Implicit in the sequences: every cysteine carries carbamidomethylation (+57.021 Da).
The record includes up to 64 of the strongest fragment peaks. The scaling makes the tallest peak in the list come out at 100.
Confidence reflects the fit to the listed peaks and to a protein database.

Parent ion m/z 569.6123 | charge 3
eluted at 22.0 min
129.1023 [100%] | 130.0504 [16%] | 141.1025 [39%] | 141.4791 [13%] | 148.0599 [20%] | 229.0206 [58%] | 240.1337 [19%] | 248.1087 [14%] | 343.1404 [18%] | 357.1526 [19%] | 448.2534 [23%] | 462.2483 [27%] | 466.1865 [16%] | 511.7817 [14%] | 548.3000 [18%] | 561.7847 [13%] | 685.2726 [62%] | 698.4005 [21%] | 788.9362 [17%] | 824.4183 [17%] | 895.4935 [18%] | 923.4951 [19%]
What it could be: {"KQRCPPGVVPACHNS": "probable"}
Calculated monoisotopic mass: 1705.8141 Da
Share of listed intensity explained: 40%
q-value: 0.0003
Taxon: Homo sapiens
Order not shown by the fragments: K1-G7, P10-C12, H13-S15
Interpreted peaks:
* 357.15 = y3+ +HNS
* 685.27 = y6+ +PAC
* 343.14 = y6++
* 824.42 = b7+
* 923.50 = b8+ +V
* 462.25 = b8++
* 511.78 = b9++ +V
* 240.13 = b2-NH3+
* 895.49 = a8+
* 466.19 = internal PACH

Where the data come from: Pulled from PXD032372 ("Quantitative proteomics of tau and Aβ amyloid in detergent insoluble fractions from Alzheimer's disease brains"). Sample origin: Homo sapiens. Sample details: material: frontal cortex; clinical group: Alzheimer's disease. The proteins had been digested by Lys-N. MS2 spectra: HCD, acquired on Orbitrap Eclipse.